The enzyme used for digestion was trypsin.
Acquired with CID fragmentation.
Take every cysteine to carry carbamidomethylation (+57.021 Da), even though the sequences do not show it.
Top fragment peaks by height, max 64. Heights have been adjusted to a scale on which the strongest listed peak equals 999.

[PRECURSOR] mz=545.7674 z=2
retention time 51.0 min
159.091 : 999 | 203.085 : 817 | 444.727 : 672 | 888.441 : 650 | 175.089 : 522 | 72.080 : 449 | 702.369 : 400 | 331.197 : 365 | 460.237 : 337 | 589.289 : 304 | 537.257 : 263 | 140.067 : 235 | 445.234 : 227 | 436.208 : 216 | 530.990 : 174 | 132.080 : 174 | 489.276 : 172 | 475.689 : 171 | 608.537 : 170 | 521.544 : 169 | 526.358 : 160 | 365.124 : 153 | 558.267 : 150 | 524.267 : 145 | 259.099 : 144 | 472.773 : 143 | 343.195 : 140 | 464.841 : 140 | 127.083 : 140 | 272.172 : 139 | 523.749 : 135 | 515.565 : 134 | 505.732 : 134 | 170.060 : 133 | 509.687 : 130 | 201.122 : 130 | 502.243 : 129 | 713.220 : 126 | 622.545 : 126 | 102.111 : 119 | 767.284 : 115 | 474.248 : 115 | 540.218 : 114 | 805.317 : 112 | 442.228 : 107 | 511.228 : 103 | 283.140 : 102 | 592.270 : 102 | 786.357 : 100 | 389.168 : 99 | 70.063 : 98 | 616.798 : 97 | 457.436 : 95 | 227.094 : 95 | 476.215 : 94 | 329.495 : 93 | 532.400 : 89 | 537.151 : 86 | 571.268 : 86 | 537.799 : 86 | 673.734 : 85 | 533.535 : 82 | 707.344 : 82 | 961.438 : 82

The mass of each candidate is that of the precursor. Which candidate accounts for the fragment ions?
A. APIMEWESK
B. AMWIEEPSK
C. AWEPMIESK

Select B (AMWIEEPSK). Count of matched b and y ions: 0 for A, 9 for B and 0 for C.

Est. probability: 99%
Annotation: imm W 159.091 | b2+ 203.085 | y7++ 444.727 | y7+ 888.441 | a2+ 175.089 | y6+ 702.369 | y3+ 331.197 | y4+ 460.237 | y5+ 589.289 | parent-NH3++ 537.257 | y7-NH3++ 436.208 | b4+ 502.243 | y4-H2O+ 442.228 | b3+ 389.168 | imm P 70.063 | y5-H2O+ 571.268